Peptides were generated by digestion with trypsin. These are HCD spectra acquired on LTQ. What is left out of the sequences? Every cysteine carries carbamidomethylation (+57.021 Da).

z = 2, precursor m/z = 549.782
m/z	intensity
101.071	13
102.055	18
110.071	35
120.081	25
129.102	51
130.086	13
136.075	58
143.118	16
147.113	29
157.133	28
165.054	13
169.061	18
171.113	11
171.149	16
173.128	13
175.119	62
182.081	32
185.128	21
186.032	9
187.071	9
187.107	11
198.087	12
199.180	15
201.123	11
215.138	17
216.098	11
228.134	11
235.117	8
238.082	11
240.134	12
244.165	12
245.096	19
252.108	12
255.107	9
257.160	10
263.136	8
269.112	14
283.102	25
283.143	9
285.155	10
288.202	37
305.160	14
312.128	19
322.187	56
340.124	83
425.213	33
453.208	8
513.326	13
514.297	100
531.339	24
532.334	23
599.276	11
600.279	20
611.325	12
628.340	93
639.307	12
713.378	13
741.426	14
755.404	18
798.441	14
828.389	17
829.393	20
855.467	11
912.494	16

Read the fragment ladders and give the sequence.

A precursor at m/z 549.782 with charge 2+ means a neutral mass of 1097.549 Da.

y ions, from the C-terminus, starting at water plus a proton (19.018):
y1 175.119: +156.101 = R
y2 288.202: +113.083 = L/I
y4 514.297: +226.095 = a gap that could be E + P
y5 628.340: +114.043 = N
y6 741.426: +113.086 = L/I
y7 798.441: +57.015 = G
y8 855.467: +57.026 = G
y9 912.494: +57.027 = G
From: last y ion; to: whole peptide (MH+); difference: 186.06 = a gap that could be W, or A + D, or E + G

Result: [186.06]GGGLN[226.095]LR, incomplete where a mass is shown. L = Leu or Ile.

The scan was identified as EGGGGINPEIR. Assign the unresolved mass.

EG weighs 186.064, for the gap of 186.06.
PE weighs 226.095, for the gap of 226.095.
Total: 1097.547 Da calculated, 1097.549 Da from the precursor.

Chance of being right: 99%
Peak identities:
mz,ion
175.119,y1
288.202,y2
514.297,y4
628.340,y5
741.426,y6
798.441,y7
855.467,y8
912.494,y9
187.071,b2
169.061,b2-H2O
283.102,b4-H2O
340.124,b5-H2O
453.208,b6-H2O
102.055,a1
216.098,a3
228.134,internal GGI
285.155,internal GIN